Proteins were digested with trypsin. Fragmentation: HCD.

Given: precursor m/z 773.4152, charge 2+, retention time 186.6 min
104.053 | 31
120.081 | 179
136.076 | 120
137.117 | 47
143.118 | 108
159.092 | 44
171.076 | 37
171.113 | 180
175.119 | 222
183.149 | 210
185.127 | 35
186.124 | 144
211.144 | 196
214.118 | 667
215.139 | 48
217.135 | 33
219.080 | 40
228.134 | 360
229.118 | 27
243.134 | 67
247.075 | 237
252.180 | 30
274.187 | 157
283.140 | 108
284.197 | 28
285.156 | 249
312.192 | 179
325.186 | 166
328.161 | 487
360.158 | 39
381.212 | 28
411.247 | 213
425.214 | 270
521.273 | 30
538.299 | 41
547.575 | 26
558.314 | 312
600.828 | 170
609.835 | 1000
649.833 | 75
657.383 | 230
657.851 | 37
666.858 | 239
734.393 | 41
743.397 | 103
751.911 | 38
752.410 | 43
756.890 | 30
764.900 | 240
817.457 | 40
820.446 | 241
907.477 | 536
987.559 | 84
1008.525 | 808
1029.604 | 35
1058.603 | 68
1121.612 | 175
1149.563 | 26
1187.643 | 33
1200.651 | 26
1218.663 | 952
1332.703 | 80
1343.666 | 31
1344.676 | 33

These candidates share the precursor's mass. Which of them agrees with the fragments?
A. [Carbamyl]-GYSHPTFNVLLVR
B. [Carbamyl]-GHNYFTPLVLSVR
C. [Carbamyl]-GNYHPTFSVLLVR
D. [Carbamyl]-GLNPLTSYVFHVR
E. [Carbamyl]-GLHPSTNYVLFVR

[Carbamyl]-GLNPLTSYVFHVR, labeled D. How many b and y ions match? 2 for A, 2 for B, 2 for C, 17 for D and 5 for E.

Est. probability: 0.99
Fragment annotation: 609.835 = y10^2, 1218.663 = y10, 1008.525 = y8, 214.118 = b2, 907.477 = y7, 328.161 = b3, 228.134 = int. LN, 558.314 = y4, 425.214 = b4, 820.446 = y6, 764.900 = prec-NH3^2, 666.858 = y11^2, 657.383 = y5, 175.119 = y1, 411.247 = y3, 183.149 = int. PL-CO, 211.144 = int. PL, 120.081 = imm. F, 312.192 = int. PLT, 1121.612 = y9, 600.828 = y10-H2O^2, 325.186 = int. LNP, 274.187 = y2, 186.124 = a2, 136.076 = imm. Y, 1332.703 = y11, 215.139 = int. LT, 538.299 = b5, 657.851 = y11-H2O^2, 521.273 = b5-NH3, 1200.651 = y10-H2O